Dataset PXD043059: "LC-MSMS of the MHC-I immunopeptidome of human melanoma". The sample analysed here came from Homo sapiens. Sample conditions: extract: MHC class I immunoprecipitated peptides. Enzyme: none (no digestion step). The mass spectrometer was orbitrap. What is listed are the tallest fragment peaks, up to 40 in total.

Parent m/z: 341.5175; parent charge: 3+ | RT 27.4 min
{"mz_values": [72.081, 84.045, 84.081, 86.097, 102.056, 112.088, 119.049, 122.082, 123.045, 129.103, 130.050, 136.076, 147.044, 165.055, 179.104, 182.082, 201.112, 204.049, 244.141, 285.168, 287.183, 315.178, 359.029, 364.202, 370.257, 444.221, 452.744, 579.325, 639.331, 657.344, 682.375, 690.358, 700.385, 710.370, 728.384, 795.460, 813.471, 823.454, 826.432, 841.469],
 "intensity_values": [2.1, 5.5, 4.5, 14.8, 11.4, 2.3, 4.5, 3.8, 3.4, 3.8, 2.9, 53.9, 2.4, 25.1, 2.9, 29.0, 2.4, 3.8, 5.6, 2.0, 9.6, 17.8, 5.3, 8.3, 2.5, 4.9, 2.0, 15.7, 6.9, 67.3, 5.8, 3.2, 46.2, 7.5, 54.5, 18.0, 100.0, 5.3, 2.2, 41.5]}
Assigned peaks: 182.08 = y1+ | 579.33 = y5+ | 244.14 = b2+ | 315.18 = b3+ | 444.22 = b4+ | 657.34 = b6+ | 728.38 = b7+ | 841.47 = b8+ | 690.36 = y6-H2O+ | 639.33 = b6-H2O+ | 710.37 = b7-H2O+ | 823.45 = b8-H2O+ | 287.18 = a3+ | 700.39 = a7+ | 813.47 = a8+ | 285.17 = internal GRA | 84.05 = imm. E-H2O | 86.10 = imm. L/I | 102.06 = imm. E | 112.09 = imm. R-NH3 | 136.08 = imm. Y
Top candidate: RSAEGRALY
Probability: 99%
PTMs: none
Calculated mass: 1021.5305 Da
Bonds covered: 6 of 8
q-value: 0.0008
From protein: F-box only protein 17 (FBXO17, Q96EF6)
Precursor neutral mass: 1021.531 Da
Order taken from the database: R1-S2, G5-R6